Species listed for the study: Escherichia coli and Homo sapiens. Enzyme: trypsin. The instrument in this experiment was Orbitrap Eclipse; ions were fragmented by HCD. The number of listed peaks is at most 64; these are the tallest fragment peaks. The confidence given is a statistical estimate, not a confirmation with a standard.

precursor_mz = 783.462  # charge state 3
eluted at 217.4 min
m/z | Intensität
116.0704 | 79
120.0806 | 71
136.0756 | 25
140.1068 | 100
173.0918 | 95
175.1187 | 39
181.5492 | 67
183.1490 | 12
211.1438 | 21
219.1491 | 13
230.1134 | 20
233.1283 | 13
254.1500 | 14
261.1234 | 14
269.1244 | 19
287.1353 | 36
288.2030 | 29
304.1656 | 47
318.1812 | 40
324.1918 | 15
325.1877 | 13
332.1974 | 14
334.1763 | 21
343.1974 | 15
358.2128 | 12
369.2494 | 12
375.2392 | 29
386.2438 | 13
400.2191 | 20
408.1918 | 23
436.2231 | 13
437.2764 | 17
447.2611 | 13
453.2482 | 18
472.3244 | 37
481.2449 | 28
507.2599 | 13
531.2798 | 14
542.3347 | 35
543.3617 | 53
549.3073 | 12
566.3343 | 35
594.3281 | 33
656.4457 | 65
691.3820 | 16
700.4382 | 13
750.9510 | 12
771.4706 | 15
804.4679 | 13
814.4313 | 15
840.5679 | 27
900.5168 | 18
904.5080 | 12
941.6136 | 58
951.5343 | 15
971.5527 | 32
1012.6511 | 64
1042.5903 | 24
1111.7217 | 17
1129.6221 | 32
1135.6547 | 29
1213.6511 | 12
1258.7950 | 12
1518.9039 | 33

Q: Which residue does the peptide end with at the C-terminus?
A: That is arginine (R).

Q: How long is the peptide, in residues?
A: 20 residues long.

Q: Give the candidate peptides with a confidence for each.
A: GVFVQSVLPYFVATK(prop)LAK(prop)IR
Probability: 90%

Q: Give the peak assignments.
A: 120.0806 imm(F) | 136.0756 imm(Y) | 175.1187 y1 | 288.2030 y2 | 304.1656 b3 | 318.1812 int(FVA) | 369.2494 int(K(prop)LA) | 408.1918 int(PYF) | 472.3244 y3 | 481.2449 int(YFVA) | 507.2599 int(PYFV) | 543.3617 y4 | 656.4457 y5 | 750.9510 y12-H2O++ | 840.5679 y6 | 941.6136 y7 | 1012.6511 y8 | 1111.7217 y9 | 1258.7950 y10 | 1518.9039 y12